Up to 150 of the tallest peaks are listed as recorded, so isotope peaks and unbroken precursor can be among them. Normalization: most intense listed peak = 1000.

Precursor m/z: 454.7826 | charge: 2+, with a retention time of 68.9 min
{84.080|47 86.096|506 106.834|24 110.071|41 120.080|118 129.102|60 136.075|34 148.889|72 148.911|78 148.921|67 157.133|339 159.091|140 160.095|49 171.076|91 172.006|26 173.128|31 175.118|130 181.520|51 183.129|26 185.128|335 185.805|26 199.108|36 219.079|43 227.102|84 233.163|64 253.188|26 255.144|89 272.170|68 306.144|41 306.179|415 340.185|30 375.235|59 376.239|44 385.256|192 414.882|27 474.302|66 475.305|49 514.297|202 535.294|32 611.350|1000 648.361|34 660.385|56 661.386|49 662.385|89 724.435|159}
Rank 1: ALLPELPR
Probability correct: 0.99
PTMs: none | Chemical formula: C42H73N11O11 | Bonds covered: 6 of 7 | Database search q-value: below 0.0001 | Residues whose order the peaks leave open: A1-L2
Interpreted peaks:
175.12,y1+
272.17,y2+
385.26,y3+
514.30,y4+
611.35,y5+
306.18,y5++
724.44,y6+
185.13,b2+
255.14,y2-NH3+
157.13,a2+
199.11,int PE-CO
227.10,int PE
340.19,int LPE
86.10,immonium L/I

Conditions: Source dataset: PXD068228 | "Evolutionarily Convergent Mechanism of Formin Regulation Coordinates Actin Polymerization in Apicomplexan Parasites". The sample under study is from Toxoplasma gondii ME49. Conditions of this sample: strain: ME49; extract: in-gel tryptic digest. Peptides were produced with trypsin as the protease. The spectra were recorded on Orbitrap Eclipse.